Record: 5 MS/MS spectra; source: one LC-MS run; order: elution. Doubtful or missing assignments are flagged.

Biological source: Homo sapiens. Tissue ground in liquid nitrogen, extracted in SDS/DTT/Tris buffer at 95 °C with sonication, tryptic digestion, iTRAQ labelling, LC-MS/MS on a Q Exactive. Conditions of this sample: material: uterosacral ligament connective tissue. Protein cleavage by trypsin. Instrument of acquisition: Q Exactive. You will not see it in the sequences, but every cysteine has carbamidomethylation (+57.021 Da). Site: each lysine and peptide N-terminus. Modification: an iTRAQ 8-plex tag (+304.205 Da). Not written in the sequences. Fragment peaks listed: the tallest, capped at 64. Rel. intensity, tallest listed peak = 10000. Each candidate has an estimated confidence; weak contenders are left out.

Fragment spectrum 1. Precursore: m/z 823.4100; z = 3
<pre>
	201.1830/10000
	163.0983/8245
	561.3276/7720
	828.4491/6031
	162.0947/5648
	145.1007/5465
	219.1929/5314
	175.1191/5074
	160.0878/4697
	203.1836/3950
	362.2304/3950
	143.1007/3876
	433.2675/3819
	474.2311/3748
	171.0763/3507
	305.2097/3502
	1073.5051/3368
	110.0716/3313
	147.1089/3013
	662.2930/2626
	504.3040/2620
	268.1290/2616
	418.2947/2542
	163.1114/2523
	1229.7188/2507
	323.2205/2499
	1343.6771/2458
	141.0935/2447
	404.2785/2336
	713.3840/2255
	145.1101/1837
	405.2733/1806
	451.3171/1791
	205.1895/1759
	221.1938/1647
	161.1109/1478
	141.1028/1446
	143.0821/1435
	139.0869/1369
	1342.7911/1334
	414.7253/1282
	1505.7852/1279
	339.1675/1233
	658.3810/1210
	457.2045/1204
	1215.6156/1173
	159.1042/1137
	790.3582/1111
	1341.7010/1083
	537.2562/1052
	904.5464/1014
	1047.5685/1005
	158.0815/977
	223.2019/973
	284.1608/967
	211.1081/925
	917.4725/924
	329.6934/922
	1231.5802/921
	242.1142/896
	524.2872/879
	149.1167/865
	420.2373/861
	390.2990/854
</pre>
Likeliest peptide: GAAGPP(+15.99)GPP(+15.99)GAAGTP(+15.99)GLQGMP(+15.99)GER
How sure: 0.70
Annotated peaks:
<pre>
	201.1830/10000 unassigned
	163.0983/8245 unassigned
	561.3276/7720 b4
	828.4491/6031 b7
	162.0947/5648 unassigned
	145.1007/5465 unassigned
	219.1929/5314 unassigned
	175.1191/5074 y1
	160.0878/4697 unassigned
	203.1836/3950 unassigned
	362.2304/3950 b1
	143.1007/3876 unassigned
	433.2675/3819 b2
	474.2311/3748 y4
	171.0763/3507 unassigned
	305.2097/3502 unassigned
	1073.5051/3368 y10
	110.0716/3313 unassigned
	147.1089/3013 unassigned
	662.2930/2626 y6
	504.3040/2620 b3
	268.1290/2616 internal GPP(+15.99)
	418.2947/2542 unassigned
	163.1114/2523 unassigned
	1229.7188/2507 unassigned
	323.2205/2499 unassigned
	1343.6771/2458 unassigned
	141.0935/2447 unassigned
	404.2785/2336 unassigned
	713.3840/2255 unassigned
	145.1101/1837 unassigned
	405.2733/1806 a2
	451.3171/1791 unassigned
	205.1895/1759 unassigned
	221.1938/1647 unassigned
	161.1109/1478 unassigned
	141.1028/1446 unassigned
	143.0821/1435 unassigned
	139.0869/1369 unassigned
	1342.7911/1334 unassigned
	414.7253/1282 unassigned
	1505.7852/1279 unassigned
	339.1675/1233 internal AGPP(+15.99)
	658.3810/1210 b5
	457.2045/1204 y4-NH3
	1215.6156/1173 unassigned
	159.1042/1137 unassigned
	790.3582/1111 y7
	1341.7010/1083 unassigned
	537.2562/1052 y10++
	904.5464/1014 unassigned
	1047.5685/1005 unassigned
	158.0815/977 unassigned
	223.2019/973 unassigned
	284.1608/967 internal P(+15.99)GL
	211.1081/925 unassigned
	917.4725/924 unassigned
	329.6934/922 unassigned
	1231.5802/921 y12
	242.1142/896 internal P(+15.99)GA
	524.2872/879 unassigned
	149.1167/865 unassigned
	420.2373/861 unassigned
	390.2990/854 unassigned
</pre>

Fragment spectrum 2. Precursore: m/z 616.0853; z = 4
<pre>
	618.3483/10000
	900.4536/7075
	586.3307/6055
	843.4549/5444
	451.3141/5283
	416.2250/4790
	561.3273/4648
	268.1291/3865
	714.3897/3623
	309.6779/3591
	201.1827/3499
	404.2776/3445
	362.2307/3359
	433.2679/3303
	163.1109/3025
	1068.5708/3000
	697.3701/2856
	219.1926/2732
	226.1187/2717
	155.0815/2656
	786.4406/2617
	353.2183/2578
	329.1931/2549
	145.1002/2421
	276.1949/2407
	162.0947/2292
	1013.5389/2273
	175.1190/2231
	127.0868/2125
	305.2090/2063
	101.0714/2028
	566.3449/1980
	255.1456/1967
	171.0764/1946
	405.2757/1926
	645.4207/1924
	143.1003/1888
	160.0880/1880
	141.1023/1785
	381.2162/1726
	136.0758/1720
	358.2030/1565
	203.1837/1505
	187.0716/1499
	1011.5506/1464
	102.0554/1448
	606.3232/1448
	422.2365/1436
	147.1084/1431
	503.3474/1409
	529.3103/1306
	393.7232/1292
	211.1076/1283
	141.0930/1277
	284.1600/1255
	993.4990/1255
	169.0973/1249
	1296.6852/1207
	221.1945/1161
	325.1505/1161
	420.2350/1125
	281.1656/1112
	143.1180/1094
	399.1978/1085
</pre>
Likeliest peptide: GAQGPAGPAGPP(+15.99)GLIGEQGISGPR
How sure: 0.70
Annotated peaks:
<pre>
	618.3483/10000 b4
	900.4536/7075 y9
	586.3307/6055 y6
	843.4549/5444 b7
	451.3141/5283 unassigned
	416.2250/4790 y4
	561.3273/4648 b3
	268.1291/3865 internal GPP(+15.99)
	714.3897/3623 y7
	309.6779/3591 unassigned
	201.1827/3499 unassigned
	404.2776/3445 unassigned
	362.2307/3359 b1
	433.2679/3303 b2
	163.1109/3025 unassigned
	1068.5708/3000 b10
	697.3701/2856 y14++
	219.1926/2732 unassigned
	226.1187/2717 internal GPA
	155.0815/2656 internal GP
	786.4406/2617 b6
	353.2183/2578 unassigned
	329.1931/2549 y3
	145.1002/2421 unassigned
	276.1949/2407 unassigned
	162.0947/2292 unassigned
	1013.5389/2273 y10
	175.1190/2231 y1
	127.0868/2125 internal GP-CO
	305.2090/2063 unassigned
	101.0714/2028 immonium Q
	566.3449/1980 unassigned
	255.1456/1967 y2-NH3
	171.0764/1946 internal P(+15.99)G
	405.2757/1926 a2
	645.4207/1924 unassigned
	143.1003/1888 unassigned
	160.0880/1880 unassigned
	141.1023/1785 internal PA-CO
	381.2162/1726 unassigned
	136.0758/1720 unassigned
	358.2030/1565 unassigned
	203.1837/1505 unassigned
	187.0716/1499 internal GE
	1011.5506/1464 b9
	102.0554/1448 immonium E
	606.3232/1448 unassigned
	422.2365/1436 unassigned
	147.1084/1431 unassigned
	503.3474/1409 unassigned
	529.3103/1306 y5
	393.7232/1292 unassigned
	211.1076/1283 internal PP(+15.99)
	141.0930/1277 unassigned
	284.1600/1255 internal P(+15.99)GL
	993.4990/1255 unassigned
	169.0973/1249 internal PA
	1296.6852/1207 y13
	221.1945/1161 unassigned
	325.1505/1161 internal GPP(+15.99)G
	420.2350/1125 unassigned
	281.1656/1112 unassigned
	143.1180/1094 unassigned
	399.1978/1085 y4-NH3
</pre>

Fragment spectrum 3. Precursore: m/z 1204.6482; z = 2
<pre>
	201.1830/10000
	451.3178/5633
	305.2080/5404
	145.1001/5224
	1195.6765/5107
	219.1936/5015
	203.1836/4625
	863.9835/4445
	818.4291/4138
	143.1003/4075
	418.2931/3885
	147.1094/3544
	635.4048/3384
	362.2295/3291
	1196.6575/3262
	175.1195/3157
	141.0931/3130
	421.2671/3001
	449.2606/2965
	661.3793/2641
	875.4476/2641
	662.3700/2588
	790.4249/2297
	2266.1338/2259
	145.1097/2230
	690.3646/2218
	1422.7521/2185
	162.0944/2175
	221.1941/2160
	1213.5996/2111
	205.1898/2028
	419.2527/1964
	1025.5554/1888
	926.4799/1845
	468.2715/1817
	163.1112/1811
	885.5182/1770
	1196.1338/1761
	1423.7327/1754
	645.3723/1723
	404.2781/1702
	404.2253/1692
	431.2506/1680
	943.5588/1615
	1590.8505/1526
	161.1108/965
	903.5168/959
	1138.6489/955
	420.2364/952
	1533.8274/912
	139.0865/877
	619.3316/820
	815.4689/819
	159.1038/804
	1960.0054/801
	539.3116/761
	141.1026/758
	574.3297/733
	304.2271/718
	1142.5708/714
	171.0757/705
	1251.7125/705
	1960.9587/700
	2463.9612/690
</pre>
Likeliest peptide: GSP(+15.99)GAQGPP(+15.99)GAP(+15.99)GPLGIAGITGAR
How sure: 0.65
Annotated peaks:
<pre>
	201.1830/10000 unassigned
	451.3178/5633 unassigned
	305.2080/5404 unassigned
	145.1001/5224 unassigned
	1195.6765/5107 y13
	219.1936/5015 unassigned
	203.1836/4625 unassigned
	863.9835/4445 unassigned
	818.4291/4138 b6
	143.1003/4075 unassigned
	418.2931/3885 unassigned
	147.1094/3544 unassigned
	635.4048/3384 unassigned
	362.2295/3291 b1
	1196.6575/3262 unassigned
	175.1195/3157 y1
	141.0931/3130 unassigned
	421.2671/3001 a2
	449.2606/2965 b2
	661.3793/2641 unassigned
	875.4476/2641 b7
	662.3700/2588 y15++
	790.4249/2297 unassigned
	2266.1338/2259 unassigned
	145.1097/2230 unassigned
	690.3646/2218 b5
	1422.7521/2185 unassigned
	162.0944/2175 unassigned
	221.1941/2160 unassigned
	1213.5996/2111 b11
	205.1898/2028 unassigned
	419.2527/1964 unassigned
	1025.5554/1888 unassigned
	926.4799/1845 unassigned
	468.2715/1817 unassigned
	163.1112/1811 unassigned
	885.5182/1770 unassigned
	1196.1338/1761 prec-NH3++
	1423.7327/1754 unassigned
	645.3723/1723 y7
	404.2781/1702 unassigned
	404.2253/1692 y4
	431.2506/1680 b2-H2O
	943.5588/1615 unassigned
	1590.8505/1526 y18
	161.1108/965 unassigned
	903.5168/959 unassigned
	1138.6489/955 unassigned
	420.2364/952 unassigned
	1533.8274/912 y17
	139.0865/877 unassigned
	619.3316/820 b4
	815.4689/819 y9
	159.1038/804 unassigned
	1960.0054/801 y22
	539.3116/761 unassigned
	141.1026/758 unassigned
	574.3297/733 y6
	304.2271/718 unassigned
	1142.5708/714 b10
	171.0757/705 unassigned
	1251.7125/705 unassigned
	1960.9587/700 unassigned
	2463.9612/690 unassigned
</pre>

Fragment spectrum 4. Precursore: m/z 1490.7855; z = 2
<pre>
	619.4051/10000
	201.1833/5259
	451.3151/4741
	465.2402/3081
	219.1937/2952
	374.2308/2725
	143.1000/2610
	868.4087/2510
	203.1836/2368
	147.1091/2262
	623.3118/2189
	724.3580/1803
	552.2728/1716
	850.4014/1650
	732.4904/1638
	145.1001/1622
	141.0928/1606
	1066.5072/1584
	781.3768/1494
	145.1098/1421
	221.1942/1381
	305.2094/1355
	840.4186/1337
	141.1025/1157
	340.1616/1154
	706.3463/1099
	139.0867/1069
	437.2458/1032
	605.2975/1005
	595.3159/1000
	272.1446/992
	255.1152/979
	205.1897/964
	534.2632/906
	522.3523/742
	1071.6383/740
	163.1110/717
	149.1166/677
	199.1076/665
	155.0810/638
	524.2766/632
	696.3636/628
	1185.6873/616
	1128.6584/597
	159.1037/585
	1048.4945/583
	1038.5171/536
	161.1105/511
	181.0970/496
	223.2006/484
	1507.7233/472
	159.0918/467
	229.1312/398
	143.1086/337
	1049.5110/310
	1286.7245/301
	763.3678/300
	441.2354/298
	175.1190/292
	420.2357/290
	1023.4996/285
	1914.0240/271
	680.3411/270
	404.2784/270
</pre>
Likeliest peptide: CSATGSPTPTLEWTGGPGGQLPAK via the M+2 peak
How sure: 0.99
Modified residues: only the fixed ones
Molecular formula: C116[13C]14H208N34[15N]2O41S
Order not fixed by the main ion series: P7-T8, P9-W13, P17-Q20
Annotated peaks:
<pre>
	619.4051/10000 y3
	201.1833/5259 unassigned
	451.3151/4741 y1
	465.2402/3081 b1
	219.1937/2952 unassigned
	374.2308/2725 unassigned
	143.1000/2610 unassigned
	868.4087/2510 b6
	203.1836/2368 unassigned
	147.1091/2262 unassigned
	623.3118/2189 b3
	724.3580/1803 b4
	552.2728/1716 b2
	850.4014/1650 b6-H2O
	732.4904/1638 y4
	145.1001/1622 unassigned
	141.0928/1606 unassigned
	1066.5072/1584 b8
	781.3768/1494 b5
	145.1098/1421 unassigned
	221.1942/1381 unassigned
	305.2094/1355 tag ion
	840.4186/1337 a6
	141.1025/1157 unassigned
	340.1616/1154 internal PGGQ
	706.3463/1099 b4-H2O
	139.0867/1069 unassigned
	437.2458/1032 a1
	605.2975/1005 b3-H2O
	595.3159/1000 a3
	272.1446/992 unassigned
	255.1152/979 unassigned
	205.1897/964 unassigned
	534.2632/906 b2-H2O
	522.3523/742 y2
	1071.6383/740 y8
	163.1110/717 unassigned
	149.1166/677 unassigned
	199.1076/665 internal PT
	155.0810/638 internal GP
	524.2766/632 a2
	696.3636/628 a4
	1185.6873/616 y10
	1128.6584/597 y9
	159.1037/585 unassigned
	1048.4945/583 b8-H2O
	1038.5171/536 a8
	161.1105/511 unassigned
	181.0970/496 internal PT-H2O
	223.2006/484 unassigned
	1507.7233/472 unassigned
	159.0918/467 immonium W
	229.1312/398 unassigned
	143.1086/337 unassigned
	1049.5110/310 unassigned
	1286.7245/301 y11
	763.3678/300 b5-H2O
	441.2354/298 internal PTLE
	175.1190/292 unassigned
	420.2357/290 unassigned
	1023.4996/285 unassigned
	1914.0240/271 unassigned
	680.3411/270 unassigned
	404.2784/270 unassigned
</pre>

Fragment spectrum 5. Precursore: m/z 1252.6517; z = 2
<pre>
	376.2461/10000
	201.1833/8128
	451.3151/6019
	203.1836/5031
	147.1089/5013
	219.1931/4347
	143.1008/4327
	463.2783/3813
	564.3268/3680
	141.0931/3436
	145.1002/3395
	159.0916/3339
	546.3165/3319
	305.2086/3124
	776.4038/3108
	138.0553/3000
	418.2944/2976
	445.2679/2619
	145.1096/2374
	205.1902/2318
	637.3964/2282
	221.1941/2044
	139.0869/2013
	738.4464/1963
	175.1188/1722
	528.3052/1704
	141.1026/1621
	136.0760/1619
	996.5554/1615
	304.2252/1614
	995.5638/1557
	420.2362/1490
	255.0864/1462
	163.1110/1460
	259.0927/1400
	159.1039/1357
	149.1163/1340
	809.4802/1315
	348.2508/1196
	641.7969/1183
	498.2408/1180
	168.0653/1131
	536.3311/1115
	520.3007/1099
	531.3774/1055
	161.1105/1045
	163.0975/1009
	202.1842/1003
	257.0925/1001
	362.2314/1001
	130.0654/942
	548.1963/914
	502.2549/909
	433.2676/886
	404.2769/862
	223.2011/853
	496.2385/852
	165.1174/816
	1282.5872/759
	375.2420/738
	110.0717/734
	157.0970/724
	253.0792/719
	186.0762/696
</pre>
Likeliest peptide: ASTPN(+0.98)GYDNGIIWATWK via the M+1 peak
How sure: 0.85
Modified residues: deamidation on N5
Molecular formula: C101[13C]14H171N27[15N]2O33
Order not fixed by the main ion series: P4-N5, G6-G10
Annotated peaks:
<pre>
	376.2461/10000 b1
	201.1833/8128 unassigned
	451.3151/6019 y1
	203.1836/5031 unassigned
	147.1089/5013 unassigned
	219.1931/4347 unassigned
	143.1008/4327 unassigned
	463.2783/3813 b2
	564.3268/3680 b3
	141.0931/3436 unassigned
	145.1002/3395 unassigned
	159.0916/3339 immonium W
	546.3165/3319 b3-H2O
	305.2086/3124 unassigned
	776.4038/3108 b5
	138.0553/3000 unassigned
	418.2944/2976 unassigned
	445.2679/2619 b2-H2O
	145.1096/2374 unassigned
	205.1902/2318 unassigned
	637.3964/2282 y2
	221.1941/2044 unassigned
	139.0869/2013 unassigned
	738.4464/1963 y3
	175.1188/1722 unassigned
	528.3052/1704 unassigned
	141.1026/1621 unassigned
	136.0760/1619 immonium Y
	996.5554/1615 unassigned
	304.2252/1614 unassigned
	995.5638/1557 y5
	420.2362/1490 unassigned
	255.0864/1462 unassigned
	163.1110/1460 unassigned
	259.0927/1400 unassigned
	159.1039/1357 unassigned
	149.1163/1340 unassigned
	809.4802/1315 y4
	348.2508/1196 a1
	641.7969/1183 unassigned
	498.2408/1180 unassigned
	168.0653/1131 unassigned
	536.3311/1115 a3
	520.3007/1099 unassigned
	531.3774/1055 unassigned
	161.1105/1045 unassigned
	163.0975/1009 unassigned
	202.1842/1003 unassigned
	257.0925/1001 unassigned
	362.2314/1001 unassigned
	130.0654/942 unassigned
	548.1963/914 internal PN(+0.98)GYD
	502.2549/909 unassigned
	433.2676/886 unassigned
	404.2769/862 unassigned
	223.2011/853 unassigned
	496.2385/852 unassigned
	165.1174/816 unassigned
	1282.5872/759 b10
	375.2420/738 unassigned
	110.0717/734 unassigned
	157.0970/724 unassigned
	253.0792/719 unassigned
	186.0762/696 unassigned
</pre>